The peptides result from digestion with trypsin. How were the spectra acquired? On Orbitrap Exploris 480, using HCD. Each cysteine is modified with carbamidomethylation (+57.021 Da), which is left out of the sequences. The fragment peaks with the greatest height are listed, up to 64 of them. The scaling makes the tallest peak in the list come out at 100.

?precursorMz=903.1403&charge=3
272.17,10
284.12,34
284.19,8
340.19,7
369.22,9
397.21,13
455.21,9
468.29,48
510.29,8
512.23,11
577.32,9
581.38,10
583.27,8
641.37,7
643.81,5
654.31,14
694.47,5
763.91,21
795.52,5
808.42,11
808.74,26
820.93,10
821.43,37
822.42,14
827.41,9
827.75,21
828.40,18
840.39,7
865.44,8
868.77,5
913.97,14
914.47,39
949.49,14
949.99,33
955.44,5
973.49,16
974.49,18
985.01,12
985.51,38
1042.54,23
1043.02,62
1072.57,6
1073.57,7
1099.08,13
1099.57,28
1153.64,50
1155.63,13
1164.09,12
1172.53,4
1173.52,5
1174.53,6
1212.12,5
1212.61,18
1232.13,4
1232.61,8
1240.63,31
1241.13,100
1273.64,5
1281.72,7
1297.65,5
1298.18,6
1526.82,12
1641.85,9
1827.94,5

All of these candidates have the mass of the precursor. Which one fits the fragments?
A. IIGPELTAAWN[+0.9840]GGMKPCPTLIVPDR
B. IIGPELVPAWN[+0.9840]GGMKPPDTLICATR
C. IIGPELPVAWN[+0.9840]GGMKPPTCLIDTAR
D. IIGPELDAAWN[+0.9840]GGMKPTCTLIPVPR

D, peptide IIGPELDAAWN[+0.9840]GGMKPTCTLIPVPR. The b and y ion matches total 9 for A, 9 for B, 9 for C and 25 for D.

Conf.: 99%
Assignments:
mz,ion
272.17,y2
468.29,y4
581.38,y5
694.47,y6
795.52,y7
1153.64,y10
577.32,y10^2
1281.72,y11
641.37,y11^2
1526.82,y14
763.91,y14^2
1641.85,y15
821.43,y15^2
1827.94,y16
914.47,y16^2
949.99,y17^2
985.51,y18^2
1043.02,y19^2
1099.57,y20^2
1164.09,y21^2
1212.61,y22^2
808.74,y22^3
1241.13,y23^2
827.75,y23^3
1297.65,y24^2
865.44,y24^3
284.19,b3
510.29,b5
1232.13,y23-H2O^2
1232.61,y23-NH3^2
284.12,internal-GPE
340.19,internal-PEL
397.21,internal-IGPE
455.21,internal-PELD